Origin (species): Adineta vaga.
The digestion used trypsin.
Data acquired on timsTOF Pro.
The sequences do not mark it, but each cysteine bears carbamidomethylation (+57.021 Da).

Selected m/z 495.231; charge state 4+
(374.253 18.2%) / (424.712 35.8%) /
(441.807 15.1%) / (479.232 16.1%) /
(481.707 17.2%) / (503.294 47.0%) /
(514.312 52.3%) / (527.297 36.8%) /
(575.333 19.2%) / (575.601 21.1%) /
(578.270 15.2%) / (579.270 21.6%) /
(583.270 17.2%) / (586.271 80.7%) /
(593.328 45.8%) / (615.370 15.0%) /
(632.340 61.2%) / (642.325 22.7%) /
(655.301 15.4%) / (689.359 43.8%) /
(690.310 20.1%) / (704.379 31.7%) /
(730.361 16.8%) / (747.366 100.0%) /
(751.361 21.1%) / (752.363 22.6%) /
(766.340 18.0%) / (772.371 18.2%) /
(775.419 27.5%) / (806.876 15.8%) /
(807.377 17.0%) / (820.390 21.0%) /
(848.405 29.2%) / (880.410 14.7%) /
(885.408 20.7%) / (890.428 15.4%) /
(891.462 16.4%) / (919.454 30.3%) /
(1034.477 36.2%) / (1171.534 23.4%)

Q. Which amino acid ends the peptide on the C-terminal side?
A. The residue is arginine (R).

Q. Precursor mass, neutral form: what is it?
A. Computed: 1976.895 Da. Method: (m/z − 1.00728) × 4.

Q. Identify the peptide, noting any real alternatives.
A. AFEEAMKHDATDEEAKR - firm, 99%

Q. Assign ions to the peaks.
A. y3 = 374.253; y7++ = 424.712; y4 = 503.294; y10++ = 586.271; y5 = 632.340; y6 = 747.366; y13++ = 751.361; y14-H2O++ = 806.876; b7 = 807.377; y7 = 848.405; y15++ = 880.410; y8 = 919.454; y9 = 1034.477; y10 = 1171.534